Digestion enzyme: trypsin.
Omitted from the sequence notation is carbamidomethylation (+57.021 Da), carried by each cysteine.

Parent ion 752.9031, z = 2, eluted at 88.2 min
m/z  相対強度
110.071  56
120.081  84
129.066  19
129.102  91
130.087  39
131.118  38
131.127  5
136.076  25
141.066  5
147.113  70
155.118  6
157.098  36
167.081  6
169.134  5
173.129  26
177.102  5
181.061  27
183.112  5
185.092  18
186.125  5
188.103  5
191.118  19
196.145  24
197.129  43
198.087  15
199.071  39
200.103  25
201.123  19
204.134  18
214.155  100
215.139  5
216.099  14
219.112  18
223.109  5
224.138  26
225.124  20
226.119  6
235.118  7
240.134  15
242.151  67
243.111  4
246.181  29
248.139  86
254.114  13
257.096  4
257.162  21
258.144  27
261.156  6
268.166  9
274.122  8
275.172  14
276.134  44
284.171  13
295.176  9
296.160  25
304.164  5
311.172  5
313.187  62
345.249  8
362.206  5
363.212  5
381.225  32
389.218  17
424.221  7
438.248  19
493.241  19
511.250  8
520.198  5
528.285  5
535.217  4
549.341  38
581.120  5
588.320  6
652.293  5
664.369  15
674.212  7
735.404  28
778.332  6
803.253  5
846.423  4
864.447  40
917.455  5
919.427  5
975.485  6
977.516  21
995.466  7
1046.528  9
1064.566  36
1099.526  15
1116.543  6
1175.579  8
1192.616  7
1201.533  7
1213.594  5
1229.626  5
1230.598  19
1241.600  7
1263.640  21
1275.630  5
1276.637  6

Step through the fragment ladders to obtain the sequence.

The neutral mass of the precursor (m/z 752.9031, 2+) is 1503.792 Da.

y ions: C-terminus first, starting mass water plus a proton (19.018):
y1 147.113: +128.095 = K
y2 246.181: +99.068 = V
y3 345.249: +99.068 = V
y5 549.341: +204.092 = a gap that may be F + G (this step gives no order)
y6 664.369: +115.028 = D
y7 735.404: +71.035 = A
y8 864.447: +129.043 = E
y9 977.516: +113.069 = L/I
y10 1064.566: +87.050 = S
y11 1192.616: +128.050 = Q
y12 1263.640: +71.024 = A
The last y ion falls 241.16 short of MH+, which corresponds to a gap that may be L/I + Q (this step gives no order)

b ions: N-terminus first, starting mass one proton (1.007):
b2 242.151: +241.144 = a gap that may be L/I + Q (this step gives no order)
b3 313.187: +71.036 = A
b5 528.285: +215.098 = a gap that may be N + T, or Q + S (this step gives no order)

The steps fix <gap 241.144>AQSLEAD<gap 204.092>VVK, where a mass stands for residues that they leave open. Each L may be isoleucine.

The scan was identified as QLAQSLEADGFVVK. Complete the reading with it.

241.144: QL, 241.143 by calculation
204.092: GF, 204.090 by calculation
Total: 1503.793 Da calculated, 1503.792 Da from the precursor.

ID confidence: 99%
Ions assigned: {"a2": 214.155, "y1-H2O": 129.102, "imm(F)": 120.081, "y1": 147.113, "b2": 242.151, "b3": 313.187, "y8": 864.447, "y1-NH3": 130.087, "y5": 549.341, "y10": 1064.566, "y2": 246.181, "y7": 735.404, "b2-H2O": 224.138, "SL-CO internal": 173.129, "b3-NH3": 296.160, "AQ internal": 200.103, "y12": 1263.640, "y9": 977.516, "b2-NH3": 225.124, "SL internal": 201.123, "QS-H2O internal": 198.087, "y6": 664.369, "QS internal": 216.099, "b3-H2O": 295.176, "y3": 345.249, "b5-NH3": 511.250, "y11-NH3": 1175.579, "y11": 1192.616, "b10-H2O": 995.466, "b4-NH3": 424.221, "b12-H2O": 1241.600, "GFV internal": 304.164, "b5": 528.285, "QS-CO internal": 188.103, "SL-H2O internal": 183.112, "y8-H2O": 846.423}